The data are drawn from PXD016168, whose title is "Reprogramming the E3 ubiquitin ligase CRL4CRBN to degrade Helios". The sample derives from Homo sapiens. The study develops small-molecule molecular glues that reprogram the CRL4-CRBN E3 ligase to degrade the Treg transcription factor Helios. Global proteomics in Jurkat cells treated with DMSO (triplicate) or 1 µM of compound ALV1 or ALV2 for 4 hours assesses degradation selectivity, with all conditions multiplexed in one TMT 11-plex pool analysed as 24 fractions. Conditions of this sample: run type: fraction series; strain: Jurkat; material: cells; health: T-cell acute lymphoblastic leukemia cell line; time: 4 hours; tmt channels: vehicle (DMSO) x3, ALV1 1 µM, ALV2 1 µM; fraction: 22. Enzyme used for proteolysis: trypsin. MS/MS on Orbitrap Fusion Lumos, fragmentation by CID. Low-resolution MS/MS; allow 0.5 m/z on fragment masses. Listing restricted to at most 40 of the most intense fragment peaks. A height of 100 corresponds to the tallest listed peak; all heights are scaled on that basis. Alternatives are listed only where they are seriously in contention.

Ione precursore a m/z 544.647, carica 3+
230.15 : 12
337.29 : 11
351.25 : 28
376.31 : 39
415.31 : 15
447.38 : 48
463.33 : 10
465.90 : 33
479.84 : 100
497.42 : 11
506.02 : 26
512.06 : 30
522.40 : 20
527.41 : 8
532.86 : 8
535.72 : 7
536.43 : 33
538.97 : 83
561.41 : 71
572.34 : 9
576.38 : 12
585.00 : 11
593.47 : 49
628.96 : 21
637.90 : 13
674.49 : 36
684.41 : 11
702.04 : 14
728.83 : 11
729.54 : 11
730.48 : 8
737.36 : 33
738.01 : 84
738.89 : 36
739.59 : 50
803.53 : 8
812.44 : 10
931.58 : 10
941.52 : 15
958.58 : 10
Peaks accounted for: y1 (376.31), y2 (447.38), y3 (561.41), y4 (674.49), y5 (803.53), y6 (931.58), b2 (572.34), b3(2+) (351.25), b4(2+) (415.31), b5 (958.58), b5(2+) (479.84), b6(2+) (536.43), b7(2+) (593.47), b8(2+) (628.96), b3-17 (684.41), b6-18(2+) (527.41), p-18(3+) (538.97)
Sequence: (+229.16)-RWEQELNAK(+229.16) (secure)
Mods: a TMT 6/10/11-plex tag on the N-terminus and a TMT 6/10/11-plex tag on K9
Elemental formula: C67[13C]8H120N18[15N]2O20
Calculated monoisotopic mass: 1630.9197 Da
From protein: Histone-lysine N-methyltransferase SUV39H1 (SUV39H1, O43463)